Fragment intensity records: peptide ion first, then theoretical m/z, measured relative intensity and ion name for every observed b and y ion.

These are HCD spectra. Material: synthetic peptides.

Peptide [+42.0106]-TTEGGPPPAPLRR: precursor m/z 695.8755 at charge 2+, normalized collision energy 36
175.119 | 64 y1;
245.113 | 3 b2;
331.220 | 3 y2;
355.227 | 8 y6^2+;
374.156 | 19 b3;
403.753 | 31 y7^2+;
431.177 | 36 b4;
452.280 | 54 y8^2+;
480.791 | 25 y9^2+;
488.199 | 22 b5;
509.301 | 100 y10^2+;
541.357 | 14 y4;
573.823 | 12 y11^2+;
585.251 | 4 b6;
612.394 | 4 y5;
624.346 | 22 y12^2+;
682.304 | 4 b7;
709.447 | 23 y6;
806.500 | 25 y7;
903.552 | 11 y8;
960.574 | 6 y9;
1017.595 | 11 y10;
1146.638 | 2 y11;
1216.632 | 16 b12

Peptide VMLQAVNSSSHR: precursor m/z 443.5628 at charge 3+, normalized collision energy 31
175.119 | 24 y1;
231.116 | 37 b2;
312.178 | 9 y2;
344.162 | 8 y6^2+;
344.200 | 3 b3;
393.696 | 3 y7^2+;
399.210 | 23 y3;
429.215 | 5 y8^2+;
472.259 | 3 b4;
486.242 | 27 y4;
493.244 | 9 y9^2+;
543.296 | 7 b5;
549.786 | 6 y10^2+;
573.274 | 46 y5;
615.306 | 3 y11^2+;
687.317 | 100 y6;
786.385 | 47 y7;
857.422 | 86 y8;
985.481 | 12 y9;
1098.565 | 2 y10

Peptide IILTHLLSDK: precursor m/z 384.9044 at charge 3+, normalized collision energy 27
147.113 | 21 y1;
227.175 | 34 b2;
262.140 | 9 y2;
346.229 | 3 b6^2+;
349.172 | 22 y3;
356.703 | 100 y6^2+;
407.227 | 72 y7^2+;
462.256 | 31 y4;
463.769 | 85 y8^2+;
520.311 | 32 y9^2+;
575.340 | 35 y5;
578.366 | 8 b5;
691.450 | 2 b6;
712.399 | 29 y6;
813.446 | 32 y7;
926.531 | 6 y8

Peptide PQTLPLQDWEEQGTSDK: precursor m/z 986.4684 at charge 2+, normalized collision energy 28
147.113 | 5 y1;
226.119 | 61 b2;
262.140 | 3 y2;
327.166 | 85 b3;
349.172 | 9 y3;
440.250 | 74 b4;
450.219 | 4 y4;
507.241 | 14 y5;
537.303 | 3 b5;
635.299 | 12 y6;
650.387 | 6 b6;
764.342 | 13 y7;
766.847 | 25 y13^2+;
778.446 | 6 b7;
823.389 | 8 y14^2+;
873.913 | 1 y15^2+;
937.942 | 3 y16^2+;
1079.464 | 23 y9;
1194.491 | 20 y10;
1208.595 | 3 b10;
1322.550 | 11 y11;
1435.634 | 5 y12;
1532.686 | 100 y13;
1645.770 | 6 y14;
1746.818 | 8 y15

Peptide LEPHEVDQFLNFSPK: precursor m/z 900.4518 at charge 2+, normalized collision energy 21
244.166 | 3 y2;
331.198 | 2 y3;
477.246 | 1 b4;
606.288 | 2 b5;
705.357 | 2 b6;
730.862 | 2 y12^2+;
779.388 | 100 y13^2+;
820.384 | 2 b7;
843.910 | 2 y14^2+;
980.520 | 2 y8;
1095.547 | 3 y9;
1194.615 | 3 y10;
1323.658 | 2 y11;
1469.706 | 1 b12;
1556.738 | 1 b13

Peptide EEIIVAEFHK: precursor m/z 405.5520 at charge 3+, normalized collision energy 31
147.113 | 10 y1;
216.124 | 1 y3^2+;
259.092 | 16 b2;
284.172 | 31 y2;
316.164 | 17 y5^2+;
365.698 | 20 y6^2+;
372.177 | 15 b3;
422.240 | 10 y7^2+;
431.240 | 29 y3;
478.782 | 2 y8^2+;
560.283 | 27 y4;
631.320 | 100 y5;
730.388 | 53 y6;
843.472 | 8 y7

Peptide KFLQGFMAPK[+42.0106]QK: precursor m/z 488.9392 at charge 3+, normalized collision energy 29
147.113 | 2 y1;
259.160 | 3 b4^2+;
271.668 | 32 y4^2+;
275.171 | 7 y2;
287.671 | 3 b5^2+;
307.187 | 6 y5^2+;
372.707 | 1 y6^2+;
389.255 | 2 b3;
445.277 | 11 y3;
446.241 | 2 y7^2+;
517.313 | 3 b4;
542.330 | 100 y4;
574.335 | 17 b5;
613.367 | 37 y5;
721.403 | 34 b6;
744.407 | 21 y6;
852.444 | 22 b7;
923.481 | 4 b8

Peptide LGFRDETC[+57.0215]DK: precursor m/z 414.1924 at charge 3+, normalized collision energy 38
147.113 | 100 y1;
171.113 | 13 b2;
262.140 | 81 y2;
384.147 | 8 y6^2+;
422.170 | 35 y3;
462.198 | 3 y7^2+;
523.218 | 24 y4;
535.732 | 13 y8^2+;
564.243 | 66 y9^2+;
652.261 | 10 y5;
767.288 | 13 y6;
923.389 | 3 y7

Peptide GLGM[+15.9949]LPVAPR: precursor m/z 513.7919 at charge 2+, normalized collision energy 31
171.113 | 6 b2;
175.119 | 4 y1;
228.134 | 9 b3;
270.169 | 5 y5^2+;
272.172 | 9 y2;
326.711 | 2 y6^2+;
343.209 | 8 y3;
375.170 | 11 b4;
400.228 | 1 y7^2+;
428.739 | 1 y8^2+;
442.277 | 3 y4;
488.254 | 6 b5;
539.330 | 100 y5;
652.414 | 22 y6;
799.449 | 3 y7;
856.471 | 13 y8

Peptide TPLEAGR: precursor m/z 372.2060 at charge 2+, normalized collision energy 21
199.108 | 11 b2;
232.140 | 3 y2;
273.156 | 6 y5^2+;
303.178 | 11 y3;
312.192 | 4 b3;
321.682 | 100 y6^2+;
432.220 | 25 y4;
441.234 | 3 b4;
545.304 | 35 y5;
642.357 | 9 y6